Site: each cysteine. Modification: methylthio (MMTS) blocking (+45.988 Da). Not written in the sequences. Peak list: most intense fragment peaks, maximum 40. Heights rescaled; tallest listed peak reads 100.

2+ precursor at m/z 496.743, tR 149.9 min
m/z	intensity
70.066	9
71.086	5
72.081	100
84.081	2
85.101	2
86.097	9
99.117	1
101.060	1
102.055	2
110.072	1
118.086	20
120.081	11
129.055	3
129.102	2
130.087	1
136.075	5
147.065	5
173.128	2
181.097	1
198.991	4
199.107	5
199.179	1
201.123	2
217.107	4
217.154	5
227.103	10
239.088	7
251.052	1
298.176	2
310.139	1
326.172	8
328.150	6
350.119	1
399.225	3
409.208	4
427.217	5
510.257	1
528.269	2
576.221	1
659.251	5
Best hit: TPEVTCVVV
Conf.: 0.99
Share of listed intensity explained: 74%
Cleavage: one end was not made by the enzyme
Order not fixed by the main ion series: T1-P2, C6-V7
Interpreted peaks: 118.086 [y1+ +V], 217.154 [y2+ +V], 199.107 [b2+ +TP], 328.150 [b3+ +E], 427.217 [b4+ +V], 528.269 [b5+ +T], 181.097 [b2-H2O+], 310.139 [b3-H2O+], 409.208 [b4-H2O+], 510.257 [b5-H2O+], 659.251 [b6-H2O+], 399.225 [a4+], 173.128 [internal VT-CO], 201.123 [internal VT], 227.103 [internal PE], 251.052 [internal TC], 326.172 [internal PEV], 350.119 [internal VTC], 70.066 [imm(P)], 72.081 [imm(V)], 102.055 [imm(E)]

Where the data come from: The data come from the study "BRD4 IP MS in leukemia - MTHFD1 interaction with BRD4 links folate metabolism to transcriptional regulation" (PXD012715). Taxon: Homo sapiens. The enzyme used for digestion was trypsin. Peptides were fragmented with HCD and the spectra were recorded on Q Exactive.